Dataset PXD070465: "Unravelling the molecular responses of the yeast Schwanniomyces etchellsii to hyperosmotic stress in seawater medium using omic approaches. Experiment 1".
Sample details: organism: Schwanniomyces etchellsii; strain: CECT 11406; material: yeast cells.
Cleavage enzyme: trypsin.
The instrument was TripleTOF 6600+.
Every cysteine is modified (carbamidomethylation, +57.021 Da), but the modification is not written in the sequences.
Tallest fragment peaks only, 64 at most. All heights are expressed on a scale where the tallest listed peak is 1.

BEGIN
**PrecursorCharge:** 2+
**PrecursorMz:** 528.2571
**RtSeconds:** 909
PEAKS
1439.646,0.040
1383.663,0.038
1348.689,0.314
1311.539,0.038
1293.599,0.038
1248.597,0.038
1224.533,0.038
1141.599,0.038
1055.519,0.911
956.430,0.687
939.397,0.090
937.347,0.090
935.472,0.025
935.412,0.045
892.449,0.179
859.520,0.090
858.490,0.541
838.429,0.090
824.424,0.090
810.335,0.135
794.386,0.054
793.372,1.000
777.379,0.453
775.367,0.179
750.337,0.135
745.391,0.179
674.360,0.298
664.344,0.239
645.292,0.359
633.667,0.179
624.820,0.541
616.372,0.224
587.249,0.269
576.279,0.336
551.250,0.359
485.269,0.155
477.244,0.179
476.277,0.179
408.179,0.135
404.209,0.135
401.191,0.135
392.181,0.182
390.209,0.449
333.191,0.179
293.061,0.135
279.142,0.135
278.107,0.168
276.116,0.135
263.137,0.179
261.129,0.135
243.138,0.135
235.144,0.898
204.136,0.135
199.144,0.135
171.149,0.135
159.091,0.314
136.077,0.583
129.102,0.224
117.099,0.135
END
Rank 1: VYELM[+15.9949]AEGK (secure, 99%)
Mods: oxidation on M5
Elemental formula: C46H74N10O16S
Monoisotopic mass: 1054.5005 Da
Explained intensity: 36%
Bond coverage: 6 of 8
Neutral mass: 1054.500 Da
Peak identities: y7 = 793.372, a2 = 235.144, y8 = 956.430, immonium Y = 136.077, y5 = 551.250, y6 = 664.344, y1-H2O = 129.102, b3 = 392.181, b2 = 263.137, y7-H2O = 775.367, y2 = 204.136, y4 = 404.209, y8-NH3 = 939.397